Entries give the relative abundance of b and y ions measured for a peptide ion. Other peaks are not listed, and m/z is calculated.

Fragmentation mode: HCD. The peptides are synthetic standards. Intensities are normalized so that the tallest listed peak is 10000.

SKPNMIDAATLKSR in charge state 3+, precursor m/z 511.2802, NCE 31
175.119 = 469 = y1
195.627 = 42 = y3²⁺
216.134 = 2380 = b2
252.169 = 193 = y4²⁺
262.151 = 357 = y2
302.692 = 427 = y5²⁺
338.211 = 187 = y6²⁺
373.730 = 693 = y7²⁺
390.246 = 783 = y3
393.694 = 161 = b7²⁺
429.213 = 122 = b8²⁺
431.243 = 448 = y8²⁺
464.731 = 49 = b9²⁺
487.785 = 493 = y9²⁺
503.330 = 784 = y4
553.305 = 690 = y10²⁺
558.270 = 207 = b5
604.378 = 1156 = y5
610.327 = 1340 = y11²⁺
658.853 = 10000 = y12²⁺
671.354 = 82 = b6
675.415 = 790 = y6
746.452 = 894 = y7
786.381 = 292 = b7
857.419 = 142 = b8
861.479 = 1925 = y8
928.456 = 109 = b9
974.563 = 841 = y9
1105.603 = 687 = y10
1219.646 = 222 = y11

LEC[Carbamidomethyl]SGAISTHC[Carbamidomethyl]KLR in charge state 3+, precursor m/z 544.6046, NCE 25
175.119 = 93 = y1
243.134 = 2273 = b2
288.203 = 46 = y2
288.668 = 9 = y4²⁺
357.197 = 58 = y5²⁺
403.165 = 432 = b3
407.721 = 45 = y6²⁺
416.298 = 38 = y3
451.237 = 252 = y7²⁺
490.197 = 25 = b4
507.779 = 294 = y8²⁺
528.743 = 12 = b10²⁺
543.298 = 231 = y9²⁺
547.218 = 15 = b5
571.809 = 1180 = y10²⁺
576.329 = 131 = y4
615.325 = 2642 = y11²⁺
618.255 = 57 = b6
695.340 = 10000 = y12²⁺
713.388 = 107 = y5
729.347 = 9 = b13²⁺
731.339 = 21 = b7
759.861 = 2047 = y13²⁺
814.435 = 82 = y6
901.467 = 265 = y7
1014.551 = 75 = y8
1085.588 = 14 = y9
1142.610 = 35 = y10
1229.642 = 10 = y11

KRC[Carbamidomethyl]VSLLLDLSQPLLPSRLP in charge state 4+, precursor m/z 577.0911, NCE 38
116.071 = 275 = y1
285.174 = 1417 = y5²⁺
372.713 = 364 = b6²⁺
385.256 = 249 = y3
429.248 = 999 = b11³⁺
429.255 = 999 = b7²⁺
446.784 = 170 = y8²⁺
472.288 = 1562 = y4
485.797 = 955 = b8²⁺
543.310 = 5166 = b9²⁺
544.302 = 614 = b4
569.341 = 10000 = y5
599.852 = 1357 = b10²⁺
643.368 = 780 = b11²⁺
682.425 = 3030 = y6
707.398 = 1243 = b12²⁺
744.419 = 511 = b6
795.509 = 486 = y7
857.503 = 671 = b7
892.561 = 1598 = y8
970.587 = 283 = b8
1085.614 = 838 = b9

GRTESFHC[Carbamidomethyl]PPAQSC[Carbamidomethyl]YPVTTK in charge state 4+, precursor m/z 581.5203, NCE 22
147.113 = 206 = y1
248.160 = 314 = y2
273.168 = 2047 = y5²⁺
349.208 = 769 = y3
354.700 = 677 = y6²⁺
358.159 = 336 = b9³⁺
390.510 = 701 = b10³⁺
414.189 = 1035 = b11³⁺
434.715 = 652 = y7²⁺
448.277 = 305 = y4
456.875 = 2227 = b12³⁺
478.231 = 1366 = y8²⁺
485.886 = 1910 = b13³⁺
488.209 = 915 = b8²⁺
536.735 = 3398 = b9²⁺
542.261 = 631 = y9²⁺
545.329 = 10000 = y5
577.779 = 3594 = y10²⁺
585.261 = 437 = b10²⁺
593.584 = 205 = b15³⁺
620.780 = 8438 = b11²⁺
678.321 = 316 = b6
684.809 = 5801 = b12²⁺
708.393 = 5005 = y6
728.325 = 1442 = b13²⁺
756.018 = 179 = y19³⁺
808.341 = 2764 = b14²⁺
815.379 = 510 = b7
868.423 = 2639 = y7
889.872 = 900 = b15²⁺
955.455 = 3914 = y8
975.410 = 754 = b8

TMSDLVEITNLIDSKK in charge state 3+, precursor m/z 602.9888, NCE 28
147.113 = 939 = y1
233.095 = 1570 = b2
362.240 = 388 = y3
477.267 = 374 = y4
548.238 = 394 = b5
580.830 = 590 = y10²⁺
590.351 = 573 = y5
630.364 = 401 = y11²⁺
686.906 = 738 = y12²⁺
703.435 = 551 = y6
744.419 = 676 = y13²⁺
787.935 = 10000 = y14²⁺
817.478 = 685 = y7
853.456 = 1234 = y15²⁺
918.525 = 964 = y8
1031.609 = 906 = y9
1160.652 = 1294 = y10

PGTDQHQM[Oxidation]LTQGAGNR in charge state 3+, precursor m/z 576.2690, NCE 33
155.081 = 1791 = b2
175.119 = 1564 = y1
256.129 = 986 = b3
346.183 = 1445 = y3
371.156 = 3003 = b4
382.670 = 3845 = b7²⁺
417.220 = 1326 = y4
456.187 = 5615 = b8²⁺
474.242 = 10000 = y5
512.729 = 1880 = b9²⁺
563.253 = 1602 = b10²⁺
602.300 = 6880 = y6
614.796 = 1340 = y11²⁺
636.274 = 3101 = b6
678.826 = 1066 = y12²⁺
703.348 = 7393 = y7
736.339 = 1335 = y13²⁺
786.863 = 1010 = y14²⁺
815.374 = 3518 = y15²⁺
963.468 = 1234 = y9

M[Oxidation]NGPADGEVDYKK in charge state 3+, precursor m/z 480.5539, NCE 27
147.113 = 1434 = y1
219.639 = 1335 = y3²⁺
262.086 = 3486 = b2
275.208 = 1089 = y2
277.153 = 890 = y4²⁺
319.107 = 1355 = b3
326.687 = 4192 = y5²⁺
391.208 = 474 = y6²⁺
416.160 = 486 = b4
419.719 = 5444 = y7²⁺
438.271 = 3420 = y3
477.232 = 3704 = y8²⁺
487.197 = 1771 = b5
512.751 = 2324 = y9²⁺
553.298 = 8418 = y4
561.277 = 8330 = y10²⁺
589.788 = 10000 = y11²⁺
602.224 = 1271 = b6
646.810 = 2460 = y12²⁺
652.366 = 6133 = y5
659.245 = 792 = b7
781.409 = 917 = y6
788.288 = 1589 = b8
838.430 = 2180 = y7
953.457 = 1467 = y8
1002.383 = 148 = b10
1024.495 = 782 = y9
1121.547 = 101 = y10
1165.447 = 71 = b11